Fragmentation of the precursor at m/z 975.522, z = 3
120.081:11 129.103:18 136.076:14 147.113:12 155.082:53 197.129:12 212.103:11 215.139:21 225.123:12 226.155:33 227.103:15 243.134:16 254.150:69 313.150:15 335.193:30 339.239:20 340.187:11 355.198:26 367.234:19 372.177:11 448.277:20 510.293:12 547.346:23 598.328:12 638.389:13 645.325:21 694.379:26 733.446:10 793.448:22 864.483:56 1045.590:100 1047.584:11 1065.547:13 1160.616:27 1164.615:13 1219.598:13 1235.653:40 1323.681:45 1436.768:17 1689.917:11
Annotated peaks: 147.113 y1 | 335.193 y3 | 448.277 y4 | 547.346 y5 | 733.446 y7 | 1045.590 y10 | 1160.616 y11 | 1323.681 y12 | 1436.768 y13 | 1689.917 y16 | 243.134 b2 | 372.177 b3 | 1065.547 b9 | 1164.615 b10 | 1235.653 b11 | 129.103 y1-H2O | 225.123 b2-H2O | 215.139 a2 | 155.082 internal-PG | 212.103 internal-PN | 226.155 internal-KP | 227.103 internal-EP | 254.150 internal-PGV | 313.150 internal-PNT | 339.239 internal-KPL | 340.187 internal-LEP | 355.198 internal-PEK | 367.234 internal-PGVI | 510.293 internal-PLEVA | 645.325 internal-PGVIYD | 694.379 internal-PEKPLE | 136.076 imm(Y)
Proposed sequence: ELEPEKPLEVAPGVIYDPNTSVVISTK (99%)
Mods: none | Explained intensity: 84% | Backbone bonds with an ion: 14 of 26 | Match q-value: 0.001 | Neutral mass: 2923.544 Da | Order taken from the database: E1-L2, P4-E9, P12-V14, P18-T20, S21-V22, S25-T26

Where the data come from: Species listed for the study: Spodoptera frugiperda and Trichoplusia ni. Experimental condition: strain: Sf21; material: cells; extract: tryptic peptides, high pH reversed-phase prefractionated; method: MaxQuant Andromeda peak list, HCD FTMS. Proteolytic enzyme: trypsin. Multiply charged fragments may be listed at their singly charged m/z, since the data were charge-deconvoluted.